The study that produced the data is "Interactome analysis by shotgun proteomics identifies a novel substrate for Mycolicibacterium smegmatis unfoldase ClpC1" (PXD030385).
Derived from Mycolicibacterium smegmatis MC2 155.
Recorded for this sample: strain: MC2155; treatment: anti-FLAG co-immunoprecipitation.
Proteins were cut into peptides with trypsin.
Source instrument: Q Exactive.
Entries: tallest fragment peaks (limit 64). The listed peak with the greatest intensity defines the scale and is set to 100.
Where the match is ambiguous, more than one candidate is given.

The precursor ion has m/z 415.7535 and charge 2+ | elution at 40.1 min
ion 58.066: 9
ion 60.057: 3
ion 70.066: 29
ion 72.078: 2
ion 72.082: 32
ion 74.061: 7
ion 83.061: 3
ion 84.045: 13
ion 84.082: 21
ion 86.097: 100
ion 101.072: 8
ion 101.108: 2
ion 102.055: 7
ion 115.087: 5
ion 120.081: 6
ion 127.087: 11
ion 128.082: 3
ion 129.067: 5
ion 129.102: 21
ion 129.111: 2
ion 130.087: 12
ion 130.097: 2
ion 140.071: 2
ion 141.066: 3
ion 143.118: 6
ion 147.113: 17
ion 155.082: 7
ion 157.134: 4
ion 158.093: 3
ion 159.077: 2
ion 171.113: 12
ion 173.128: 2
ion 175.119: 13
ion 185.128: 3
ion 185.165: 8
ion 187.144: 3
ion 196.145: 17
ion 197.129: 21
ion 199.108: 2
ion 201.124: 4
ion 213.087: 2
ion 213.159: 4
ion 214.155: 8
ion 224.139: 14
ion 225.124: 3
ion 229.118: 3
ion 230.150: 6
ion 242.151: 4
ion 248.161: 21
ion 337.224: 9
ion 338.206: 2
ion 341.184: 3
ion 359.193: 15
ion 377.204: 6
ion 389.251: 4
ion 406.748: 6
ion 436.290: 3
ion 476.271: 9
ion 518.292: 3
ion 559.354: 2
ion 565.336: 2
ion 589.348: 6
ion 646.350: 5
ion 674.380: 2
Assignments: 147.113 -> y1 +K | 248.161 -> y2 +T | 377.204 -> y3 +E | 476.271 -> y4 +V | 242.151 -> b2 +QL | 129.102 -> y1-H2O | 130.087 -> y1-NH3 | 230.150 -> y2-H2O | 359.193 -> y3-H2O | 224.139 -> b2-H2O | 225.124 -> b2-NH3 | 337.224 -> b3-H2O | 338.206 -> b3-NH3 | 436.290 -> b4-H2O | 565.336 -> b5-H2O | 101.072 -> a1 | 214.155 -> a2 | 406.748 -> precursor-H2O 2+ | 185.165 -> internal LV-CO | 201.124 -> internal VE-CO | 213.159 -> internal LV | 229.118 -> internal VE | 72.082 -> immonium V | 74.061 -> immonium T | 84.045 -> immonium E-H2O | 84.082 -> immonium K-NH3 | 86.097 -> immonium L/I | 101.108 -> immonium K | 102.055 -> immonium E
Shortlist:
* QLLVETK	99%
Formula: C37H67N9O12
Calculated monoisotopic mass: 829.4909 Da
Protein's organism: Mycolicibacterium smegmatis
Observed mass: 829.492 Da
Stretches of unproven order: Q1-L2